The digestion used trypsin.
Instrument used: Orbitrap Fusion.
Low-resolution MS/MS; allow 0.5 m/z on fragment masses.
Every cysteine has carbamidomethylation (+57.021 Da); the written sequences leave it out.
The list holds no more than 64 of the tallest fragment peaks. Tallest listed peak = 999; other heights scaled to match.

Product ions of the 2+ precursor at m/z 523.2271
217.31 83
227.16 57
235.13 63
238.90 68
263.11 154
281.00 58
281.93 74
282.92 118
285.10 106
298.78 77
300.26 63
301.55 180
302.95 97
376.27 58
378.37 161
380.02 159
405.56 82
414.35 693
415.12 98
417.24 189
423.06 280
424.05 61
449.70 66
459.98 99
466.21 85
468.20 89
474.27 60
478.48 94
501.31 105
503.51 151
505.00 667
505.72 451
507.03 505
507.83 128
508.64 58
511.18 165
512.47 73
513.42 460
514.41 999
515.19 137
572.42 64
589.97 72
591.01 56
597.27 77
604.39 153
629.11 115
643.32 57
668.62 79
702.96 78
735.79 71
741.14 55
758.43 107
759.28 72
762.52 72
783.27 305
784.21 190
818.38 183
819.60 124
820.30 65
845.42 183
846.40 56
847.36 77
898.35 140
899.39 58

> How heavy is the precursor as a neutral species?
Using (m/z − 1.00728) × 2, the mass is 1044.440 Da.

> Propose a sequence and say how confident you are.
{"FDDAESAYK": "99%"}

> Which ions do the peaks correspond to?
prec-18(2+) 514.41
y7 783.27
y7 M+1 784.21
b2 263.11
y8 898.35
y4 468.20
y5 597.27
y8(2+) 449.70
a2 235.13

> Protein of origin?
STI1 domain-containing protein (KP509_03G097700, A0A8T2V613), residues 86 to 94; number of other genes with the same peptide: 1.

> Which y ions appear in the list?
y4, y5, y7 and y8.

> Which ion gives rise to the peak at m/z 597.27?
The m/z 597.27 peak is y5, meaning the last 5 residues (ESAYK), charge 1+.

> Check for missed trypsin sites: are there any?
No, none.